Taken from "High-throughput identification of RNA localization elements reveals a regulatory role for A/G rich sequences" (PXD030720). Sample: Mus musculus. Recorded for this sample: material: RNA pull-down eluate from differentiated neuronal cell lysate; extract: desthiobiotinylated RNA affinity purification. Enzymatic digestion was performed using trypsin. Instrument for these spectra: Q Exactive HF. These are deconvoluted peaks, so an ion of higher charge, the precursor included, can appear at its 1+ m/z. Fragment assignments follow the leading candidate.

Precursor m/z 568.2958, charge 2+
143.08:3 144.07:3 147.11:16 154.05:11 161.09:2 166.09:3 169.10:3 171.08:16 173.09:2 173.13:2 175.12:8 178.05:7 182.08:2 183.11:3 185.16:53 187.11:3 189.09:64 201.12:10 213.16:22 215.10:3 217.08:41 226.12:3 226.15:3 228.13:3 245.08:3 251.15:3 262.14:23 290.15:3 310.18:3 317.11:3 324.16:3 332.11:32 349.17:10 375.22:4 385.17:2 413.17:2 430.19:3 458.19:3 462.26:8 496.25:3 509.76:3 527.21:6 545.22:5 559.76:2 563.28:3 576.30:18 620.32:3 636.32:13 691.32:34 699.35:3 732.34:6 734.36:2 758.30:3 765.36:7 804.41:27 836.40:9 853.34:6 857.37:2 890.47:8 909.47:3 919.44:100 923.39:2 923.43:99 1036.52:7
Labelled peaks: 147.11: y1, 185.16: a2, 213.16: b2, 262.14: y2, 349.17: y3, 509.76: y10-18^2, 636.32: y6, 765.36: y7, 836.40: y8, 923.43: y9, 1036.52: y10
Potential peptides:
#1 VLSAESTVSDK, confident, 99%
Modified residues: none | Precursor error: +0.2 ppm | Explained intensity: 34% | Backbone bonds with an ion: 8 of 10 | Protein match: Gem-associated protein 5 (Gemin5, Q8BX17) | Precursor neutral mass: 1134.577 Da | Peptide ends: one end was not made by the enzyme | Residues whose order the peaks leave open: S6-V8